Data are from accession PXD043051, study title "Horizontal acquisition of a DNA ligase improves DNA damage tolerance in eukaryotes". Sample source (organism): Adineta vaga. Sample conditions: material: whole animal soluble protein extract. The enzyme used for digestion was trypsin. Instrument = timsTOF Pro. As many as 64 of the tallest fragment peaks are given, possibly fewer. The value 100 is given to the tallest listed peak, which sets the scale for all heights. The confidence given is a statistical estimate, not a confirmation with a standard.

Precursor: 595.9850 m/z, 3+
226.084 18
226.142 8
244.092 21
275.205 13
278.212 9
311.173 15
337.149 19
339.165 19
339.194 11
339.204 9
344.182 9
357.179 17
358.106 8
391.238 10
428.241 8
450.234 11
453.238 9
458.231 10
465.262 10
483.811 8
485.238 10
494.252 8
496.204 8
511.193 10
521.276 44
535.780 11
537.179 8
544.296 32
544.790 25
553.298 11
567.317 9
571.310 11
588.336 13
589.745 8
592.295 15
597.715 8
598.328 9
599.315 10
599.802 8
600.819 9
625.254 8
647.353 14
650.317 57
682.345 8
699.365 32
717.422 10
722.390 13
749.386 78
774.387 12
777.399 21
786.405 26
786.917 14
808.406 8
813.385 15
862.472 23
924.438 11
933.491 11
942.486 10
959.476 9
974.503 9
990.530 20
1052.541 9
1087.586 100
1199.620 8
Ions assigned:
y(2) +KK	275.205
y(4) +MD	521.276
y(5) +E	650.317
y(6) +V	749.386
y(7) +L	862.472
y(8) +Q	990.530
y(9) +P	1087.586
y(9)++	544.296
y(13)++	786.405
b(3) +TLE	344.182
b(5) +NL	571.310
b(6) +Q	699.365
y(9)-NH3++	535.780
y(10)-H2O++	599.315
y(13)-H2O++	777.399
b(5)-H2O	553.298
b(6)-NH3	682.345
int. EN-H2O	226.084
int. EN	244.092
int. LEN-H2O	339.165
int. LQP	339.204
int. LEN	357.179
int. ENLQ	485.238
int. PQLVE	567.317
Candidate peptides:
1. TLENLQPQLVEMDKK 99%
Precursor error: -0.6 ppm
Share of listed intensity explained: 59%
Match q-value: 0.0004
Measured neutral mass: 1784.933 Da
Stretches of unproven order: T1-L2, N4-L5, M12-D13